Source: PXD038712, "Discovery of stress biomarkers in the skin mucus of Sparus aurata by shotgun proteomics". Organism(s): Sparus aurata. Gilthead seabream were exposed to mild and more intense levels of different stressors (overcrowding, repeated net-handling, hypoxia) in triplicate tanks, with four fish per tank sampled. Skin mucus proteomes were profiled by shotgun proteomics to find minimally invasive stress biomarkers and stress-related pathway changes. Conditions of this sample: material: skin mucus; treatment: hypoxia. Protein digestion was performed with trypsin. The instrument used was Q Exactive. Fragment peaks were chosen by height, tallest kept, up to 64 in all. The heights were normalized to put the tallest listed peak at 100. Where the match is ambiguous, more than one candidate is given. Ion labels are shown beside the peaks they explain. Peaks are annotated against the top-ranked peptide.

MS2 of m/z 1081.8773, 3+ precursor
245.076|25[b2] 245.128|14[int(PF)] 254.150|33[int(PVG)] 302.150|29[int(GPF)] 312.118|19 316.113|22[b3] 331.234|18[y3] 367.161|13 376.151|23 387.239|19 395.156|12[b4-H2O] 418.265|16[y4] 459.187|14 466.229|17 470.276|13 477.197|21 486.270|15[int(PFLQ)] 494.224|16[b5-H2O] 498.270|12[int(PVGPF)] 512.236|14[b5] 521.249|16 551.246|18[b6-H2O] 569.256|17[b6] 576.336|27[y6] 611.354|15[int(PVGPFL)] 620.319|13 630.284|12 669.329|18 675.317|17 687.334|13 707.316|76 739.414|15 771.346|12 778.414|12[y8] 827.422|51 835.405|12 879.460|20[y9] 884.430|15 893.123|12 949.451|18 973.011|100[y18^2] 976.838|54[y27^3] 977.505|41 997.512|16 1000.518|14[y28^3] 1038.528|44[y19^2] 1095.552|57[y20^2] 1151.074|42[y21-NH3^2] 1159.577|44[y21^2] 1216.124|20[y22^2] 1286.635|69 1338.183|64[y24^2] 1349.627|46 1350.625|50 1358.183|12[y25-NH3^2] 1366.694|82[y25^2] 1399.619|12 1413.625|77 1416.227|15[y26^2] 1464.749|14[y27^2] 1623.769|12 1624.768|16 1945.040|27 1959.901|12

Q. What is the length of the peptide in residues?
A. 30 residues in total.

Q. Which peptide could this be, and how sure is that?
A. EDAPVGPFLQNMPSEQIRNQLTAMSASLAK
Match probability: 99%